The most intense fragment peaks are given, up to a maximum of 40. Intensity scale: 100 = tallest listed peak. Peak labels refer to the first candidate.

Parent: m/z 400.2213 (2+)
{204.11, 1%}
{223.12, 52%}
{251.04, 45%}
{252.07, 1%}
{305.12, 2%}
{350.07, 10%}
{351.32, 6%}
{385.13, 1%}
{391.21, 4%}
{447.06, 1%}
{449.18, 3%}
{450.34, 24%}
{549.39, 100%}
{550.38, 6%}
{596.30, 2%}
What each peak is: 204.11 is y2 +GK, 351.32 is y3 +F, 450.34 is y4 +V, 549.39 is y5 +V, 251.04 is b2 +SY, 350.07 is b3 +V, 449.18 is b4 +V, 596.30 is b5 +F, 223.12 is a2, 391.21 is p-H2O^2+, 550.38 is y5 isotope
Suggested sequence: SYVVFGK [99%]
Formula: C39H58N8O10
Error: +0.6 ppm
Cleavages seen: 4 of 6
Order taken from the database: S1-Y2, G6-K7

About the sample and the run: Species in the dataset: Bathymodiolus thermophilus and Bathymodiolus azoricus. The sample: material: gill tissue. Proteolysis was carried out with trypsin. Low-resolution MS/MS; allow 0.5 m/z on fragment masses.